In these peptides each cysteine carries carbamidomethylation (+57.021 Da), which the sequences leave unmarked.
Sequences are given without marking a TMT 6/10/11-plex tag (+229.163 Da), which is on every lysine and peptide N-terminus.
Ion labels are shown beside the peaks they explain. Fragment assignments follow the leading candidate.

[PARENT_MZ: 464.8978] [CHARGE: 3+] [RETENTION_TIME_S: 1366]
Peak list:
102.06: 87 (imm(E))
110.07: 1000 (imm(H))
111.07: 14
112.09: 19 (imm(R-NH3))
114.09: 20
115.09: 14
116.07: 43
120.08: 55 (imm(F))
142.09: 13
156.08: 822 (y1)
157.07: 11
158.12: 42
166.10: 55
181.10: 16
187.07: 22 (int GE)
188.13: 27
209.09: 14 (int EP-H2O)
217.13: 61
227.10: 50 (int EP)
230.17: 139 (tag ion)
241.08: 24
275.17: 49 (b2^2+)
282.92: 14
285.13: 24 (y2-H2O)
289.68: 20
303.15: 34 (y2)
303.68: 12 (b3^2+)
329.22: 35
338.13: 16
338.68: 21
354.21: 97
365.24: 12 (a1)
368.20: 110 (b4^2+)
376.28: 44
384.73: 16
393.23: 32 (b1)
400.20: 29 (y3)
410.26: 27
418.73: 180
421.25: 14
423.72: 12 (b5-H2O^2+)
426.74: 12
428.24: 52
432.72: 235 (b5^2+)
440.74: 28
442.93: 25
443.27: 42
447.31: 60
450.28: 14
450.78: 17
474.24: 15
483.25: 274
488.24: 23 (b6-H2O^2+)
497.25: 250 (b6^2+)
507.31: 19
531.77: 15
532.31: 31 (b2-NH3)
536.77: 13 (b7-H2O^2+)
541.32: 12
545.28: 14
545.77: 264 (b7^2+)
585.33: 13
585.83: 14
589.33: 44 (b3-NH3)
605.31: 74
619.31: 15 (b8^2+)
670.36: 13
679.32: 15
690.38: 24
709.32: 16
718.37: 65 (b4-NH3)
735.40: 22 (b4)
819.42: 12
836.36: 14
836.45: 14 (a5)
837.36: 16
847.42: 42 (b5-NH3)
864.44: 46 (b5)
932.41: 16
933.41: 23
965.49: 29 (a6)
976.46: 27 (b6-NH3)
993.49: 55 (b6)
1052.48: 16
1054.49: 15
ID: YRGEEEPFH
Estimated confidence: very high
Modified residues: only the fixed ones | Elemental formula: C60[13C]4H90N15[15N]O19 | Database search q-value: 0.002 | Protein's organism: Mus musculus | Observed mass: 1391.672 Da | Specificity: one end was not made by the enzyme | Residues the ladder does not order: none

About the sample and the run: Organism: Mus musculus. Proteins were subjected to digestion with trypsin. Instrument used: Q Exactive. Fragmentation used: HCD.